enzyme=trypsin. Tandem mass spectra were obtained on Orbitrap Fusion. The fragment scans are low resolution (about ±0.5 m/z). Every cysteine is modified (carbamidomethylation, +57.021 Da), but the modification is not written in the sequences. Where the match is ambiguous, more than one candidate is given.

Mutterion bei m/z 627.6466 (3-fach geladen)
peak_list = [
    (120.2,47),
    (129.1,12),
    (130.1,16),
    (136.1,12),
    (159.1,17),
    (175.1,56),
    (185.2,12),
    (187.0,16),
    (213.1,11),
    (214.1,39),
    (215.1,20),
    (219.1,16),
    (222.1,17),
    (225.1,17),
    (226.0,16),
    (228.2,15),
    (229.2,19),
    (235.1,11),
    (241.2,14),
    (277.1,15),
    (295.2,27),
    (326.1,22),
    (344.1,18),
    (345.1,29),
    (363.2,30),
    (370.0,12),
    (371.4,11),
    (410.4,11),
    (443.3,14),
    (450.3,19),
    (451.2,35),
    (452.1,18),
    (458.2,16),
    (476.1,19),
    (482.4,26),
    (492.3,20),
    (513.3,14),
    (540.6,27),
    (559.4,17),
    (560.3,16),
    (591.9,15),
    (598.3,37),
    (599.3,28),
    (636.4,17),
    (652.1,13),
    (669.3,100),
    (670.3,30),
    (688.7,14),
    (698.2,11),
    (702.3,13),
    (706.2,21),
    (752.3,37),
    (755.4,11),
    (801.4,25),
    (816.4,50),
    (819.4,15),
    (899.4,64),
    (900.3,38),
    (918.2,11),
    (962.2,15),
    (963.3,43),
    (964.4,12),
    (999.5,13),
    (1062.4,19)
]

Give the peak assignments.
175.1 -> y1, 451.2 -> y3, 598.3 -> y4, 669.3 -> y5, 816.4 -> y6, 963.3 -> y7, 482.4 -> y7(2+), 1062.4 -> y8, 235.1 -> b2, 363.2 -> b3, 476.1 -> b4, 706.2 -> b6, 819.4 -> b7, 410.4 -> b7(2+), 345.1 -> b3-18, 458.2 -> b4-18, 801.4 -> b7-18, 120.2 -> imm F, 670.3 -> y5 iso1, 964.4 -> y7 iso1

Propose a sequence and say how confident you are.
FSQIETLVFM[Oxidation]AFFER (near certain, 99%)

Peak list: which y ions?
y1, y3, y4, y5, y6, y7 and y8.

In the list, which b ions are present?
b2, b3, b4, b6 and b7.

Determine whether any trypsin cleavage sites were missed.
It has none.

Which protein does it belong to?
Acyl-acyl-carrier protein desaturase DesA2 (desA2, I7GF12), residues 146 to 160.